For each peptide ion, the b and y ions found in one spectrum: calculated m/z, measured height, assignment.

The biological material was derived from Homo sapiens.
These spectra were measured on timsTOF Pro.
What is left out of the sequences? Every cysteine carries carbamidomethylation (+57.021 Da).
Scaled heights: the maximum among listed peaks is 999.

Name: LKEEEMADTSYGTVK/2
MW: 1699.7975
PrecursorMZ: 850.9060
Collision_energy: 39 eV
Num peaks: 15
371.229 518 b3
404.250 325 y4
500.271 999 b4
567.314 782 y5
629.314 638 b5
654.346 710 y6
755.393 120 y7
760.355 132 b6
831.392 120 b7
870.420 975 y8
941.457 831 y9
1072.498 891 y10
1201.541 277 y11
1330.583 132 y12
1455.631 433 b13

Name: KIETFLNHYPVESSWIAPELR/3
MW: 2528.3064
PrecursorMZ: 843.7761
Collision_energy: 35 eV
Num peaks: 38
288.203 260 y2
349.713 733 y6²⁺
371.229 266 b3
417.246 67 y3
492.269 279 b8²⁺
514.298 533 y4
573.801 375 b9²⁺
585.336 999 y5
619.345 490 b5
622.327 194 b10²⁺
671.861 648 b11²⁺
692.367 454 y12²⁺
698.420 515 y6
732.429 139 b6
736.383 272 b12²⁺
773.899 266 y13²⁺
779.899 260 b13²⁺
823.415 388 b14²⁺
846.472 260 b7
884.499 345 y7
899.450 157 y15²⁺
916.454 557 b15²⁺
971.531 248 y8
972.996 623 b16²⁺
983.531 321 b8
1008.515 133 b17²⁺
1029.526 139 y17²⁺
1058.563 236 y9
1080.050 260 y18²⁺
1121.563 194 b19²⁺
1144.571 291 y19²⁺
1146.594 176 b9
1178.105 412 b20²⁺
1187.605 254 y10
1201.113 139 y20²⁺
1243.647 151 b10
1286.674 272 y11
1383.727 357 y12

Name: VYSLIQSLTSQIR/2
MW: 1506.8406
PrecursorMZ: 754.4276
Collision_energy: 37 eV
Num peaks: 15
263.139 887 b2
350.171 531 b3
416.262 776 y3
463.255 503 b4
503.294 314 y4
576.339 328 b5
604.341 999 y5
717.425 426 y6
791.430 280 b7
804.457 719 y7
932.516 559 y8
1045.600 251 y9
1158.684 182 y10
1220.652 77 b11
1245.716 433 y11

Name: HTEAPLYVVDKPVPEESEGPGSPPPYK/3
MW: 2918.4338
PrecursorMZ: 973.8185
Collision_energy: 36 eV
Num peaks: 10
439.194 956 b4
601.334 159 y5
725.390 984 b13²⁺
812.394 941 b7
899.462 188 y9
911.462 680 b8
1028.505 680 y10
1160.061 666 b22²⁺
1241.131 927 y23²⁺
1276.650 999 y24²⁺